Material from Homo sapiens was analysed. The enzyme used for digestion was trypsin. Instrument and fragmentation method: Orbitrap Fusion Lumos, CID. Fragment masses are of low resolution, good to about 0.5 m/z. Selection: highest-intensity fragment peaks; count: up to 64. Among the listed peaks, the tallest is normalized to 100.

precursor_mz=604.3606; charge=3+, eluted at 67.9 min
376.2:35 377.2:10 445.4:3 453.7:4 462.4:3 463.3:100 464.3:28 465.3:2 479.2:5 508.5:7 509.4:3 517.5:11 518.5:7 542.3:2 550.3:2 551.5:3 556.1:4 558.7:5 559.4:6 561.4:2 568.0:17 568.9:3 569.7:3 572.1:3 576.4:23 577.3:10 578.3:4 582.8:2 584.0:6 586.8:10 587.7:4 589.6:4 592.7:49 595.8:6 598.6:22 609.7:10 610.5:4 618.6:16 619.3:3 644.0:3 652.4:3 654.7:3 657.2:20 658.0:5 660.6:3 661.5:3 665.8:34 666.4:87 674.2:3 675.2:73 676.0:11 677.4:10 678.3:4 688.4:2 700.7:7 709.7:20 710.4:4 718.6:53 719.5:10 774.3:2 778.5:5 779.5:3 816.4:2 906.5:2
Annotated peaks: 376.2 [y1] | 377.2 [y1 isotope] | 463.3 [y2] | 464.3 [y2 isotope] | 517.5 [b7++] | 568.0 [b8++] | 576.4 [y3] | 577.3 [y3 isotope] | 598.6 [p-H2O+++] | 618.6 [b9++ or y9-H2O++] | 665.8 [b10-H2O++] | 675.2 [b10++] | 677.4 [y4] | 678.3 [y4 isotope] | 718.6 [b11++] | 778.5 [y5] | 779.5 [y5 isotope] | 906.5 [y6]
Suggested sequence: TK[TMT6plex]VEAFQTTISK[TMT6plex]
Confidence: confident
Not ruled out: none
Modified residues: a TMT 6/10/11-plex tag on K2 and a TMT 6/10/11-plex tag on K12
Elemental formula: C76[13C]8H141N17[15N]2O24
Calculated monoisotopic mass: 1810.0606 Da
Bond coverage: 6 of 11
Source protein: Proteasome activator complex subunit 2 (PSME2, Q9UL46)
Residues: 155-166
Neutral mass: 1810.060 Da